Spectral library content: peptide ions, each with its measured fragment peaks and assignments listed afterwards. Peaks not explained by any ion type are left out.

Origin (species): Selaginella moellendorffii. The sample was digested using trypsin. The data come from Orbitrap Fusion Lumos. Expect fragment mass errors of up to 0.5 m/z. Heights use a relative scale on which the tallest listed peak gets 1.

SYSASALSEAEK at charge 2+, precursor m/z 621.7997
- 223.20 0.057 a2
- 251.17 0.043 b2
- 391.30 0.051 b4-18
- 476.38 0.049 y4
- 549.36 0.056 b6-18
- 563.41 0.177 y5
- 564.52 0.042 y5+i
- 567.36 0.061 b6
- 613.14 1.000 p-18(2+)
- 662.46 0.061 b7-18
- 676.50 0.159 y6
- 677.57 0.047 y6+i
- 747.63 0.088 y7
- 748.65 0.046 y7+i
- 749.54 0.051 b8-18
- 767.64 0.059 b8
- 834.61 0.164 y8
- 835.61 0.084 y8+i
- 887.64 0.093 y9-18
- 905.70 0.065 y9
- 906.70 0.040 y9+i
- 992.67 0.343 y10
- 993.69 0.162 y10+i
- 1096.70 0.042 b11
Estimated confidence: 90%

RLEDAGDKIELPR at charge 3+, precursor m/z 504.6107
- 378.53 0.153 y6(2+)
- 385.40 0.177 y3
- 386.39 0.045 y3+i
- 435.96 0.047 y7(2+)
- 446.98 0.181 b12(3+) or y12-18(3+)
- 491.15 0.303 y9-18(2+) or b9-18(2+)
- 514.41 1.000 y4 or b4
- 564.59 0.058 b10(2+)
- 585.45 0.069 b5
- 627.57 0.429 y5
- 628.57 0.151 y5+i
- 642.53 0.098 b6
- 757.56 0.310 b7
- 758.53 0.119 b7+i
- 885.61 0.113 b8
- 886.59 0.071 b8+i
Estimated confidence: 99%

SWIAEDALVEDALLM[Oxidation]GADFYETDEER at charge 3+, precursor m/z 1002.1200
- 649.53 0.348 y5
- 707.72 0.225 b13(2+)
- 778.48 0.723 y6
- 779.54 0.282 y6+i
- 796.68 0.438 y13(2+)
- 837.58 0.254 b15(2+)
- 853.33 0.265 y14(2+)
- 886.72 0.415 b8
- 941.62 1.000 y7
- 942.64 0.614 y7+i
- 946.00 0.269 y16(2+)
- 959.29 0.365 b18(2+)
- 985.71 0.976 b9
- 986.74 0.514 b9+i
- 1032.95 0.271 b19(2+)
- 1051.42 0.234 y18-18(2+)
- 1060.45 0.636 y18(2+)
- 1088.67 0.566 y8
- 1089.61 0.279 y8+i
- 1203.74 0.816 y9
- 1204.77 0.403 y9+i
- 1331.80 0.589 y11
- 1332.81 0.564 y11+i
- 1527.08 0.227 b14
Estimated confidence: 99%

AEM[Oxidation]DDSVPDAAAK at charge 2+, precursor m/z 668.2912
- 463.23 0.046 b4
- 568.57 0.539 y11(2+)
- 572.44 1.000 y6
- 573.46 0.218 y6+i
- 578.33 0.144 b5
- 633.12 0.049 y12(2+)
- 653.56 0.107 y7-18
- 659.66 0.396 p-18(2+)
- 746.44 0.297 b7-18
- 747.45 0.080 b7-18+i
- 758.63 0.195 y8
- 759.69 0.056 y8+i
- 764.45 0.390 b7
- 765.48 0.129 b7+i
- 873.66 0.118 y9
- 874.73 0.049 y9+i
- 988.67 0.181 y10
- 989.74 0.068 y10+i
- 1135.79 0.078 y11
Estimated confidence: 99%